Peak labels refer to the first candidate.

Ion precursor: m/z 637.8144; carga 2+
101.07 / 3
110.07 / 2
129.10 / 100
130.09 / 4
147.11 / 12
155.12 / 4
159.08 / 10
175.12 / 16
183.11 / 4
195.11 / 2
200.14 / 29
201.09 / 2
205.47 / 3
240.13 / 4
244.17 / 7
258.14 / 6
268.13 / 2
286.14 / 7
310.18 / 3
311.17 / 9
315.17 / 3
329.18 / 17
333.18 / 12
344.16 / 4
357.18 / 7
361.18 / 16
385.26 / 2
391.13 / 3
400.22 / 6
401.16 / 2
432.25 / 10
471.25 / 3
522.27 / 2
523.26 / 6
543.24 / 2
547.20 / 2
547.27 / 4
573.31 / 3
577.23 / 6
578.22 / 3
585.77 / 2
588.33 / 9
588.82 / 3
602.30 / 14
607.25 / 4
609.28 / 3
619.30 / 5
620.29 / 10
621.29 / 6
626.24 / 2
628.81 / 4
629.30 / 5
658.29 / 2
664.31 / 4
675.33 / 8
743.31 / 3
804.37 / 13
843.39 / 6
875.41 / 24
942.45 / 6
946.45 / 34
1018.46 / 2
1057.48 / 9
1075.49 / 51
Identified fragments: y1 (147.11); y2 (333.18); y3 (432.25); y4 (547.27); y5 (675.33); y6 (804.37); y7 (875.41); y8 (946.45); y9 (1075.49); y10++ (602.30); b2 (200.14); b3 (329.18); b4 (400.22); b5 (471.25); b8 (843.39); b9 (942.45); y1-H2O (129.10); y1-NH3 (130.09); y2-H2O (315.17); y9-H2O (1057.48); b2-NH3 (183.11); b3-H2O (311.17); precursor-H2O++ (628.81); precursor-NH3++ (629.30); internal-EA (201.09); internal-KE-H2O (240.13); internal-KE (258.14); internal-VE[Carbamidomethyl]-H2O (268.13); internal-VE[Carbamidomethyl] (286.14); internal-DVE[Carbamidomethyl] (401.16); immonium Q (101.07)
ID: AKEAAEQDVE[Carbamidomethyl]K
Confidence in the match: fairly high, 90%
Modifications: carbamidomethylation on E10
Chemical formula: C52H87N15O22
Error: -0.6 ppm
Matched intensity: 73%
Bond coverage: 10 of 10
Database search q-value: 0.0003
Protein: Large ribosomal subunit protein eL13 (RPL13, P26373)
Taxon: Homo sapiens

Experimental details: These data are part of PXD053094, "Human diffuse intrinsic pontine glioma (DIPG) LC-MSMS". The sample analysed here came from Homo sapiens. The sample: material: anti-Flag immunoprecipitate from whole-cell lysate; extract: Flag affinity pull-down, SDS-PAGE gel bands. Protein cleavage by trypsin. Peptides were fragmented with HCD and the spectra were recorded on Q Exactive HF.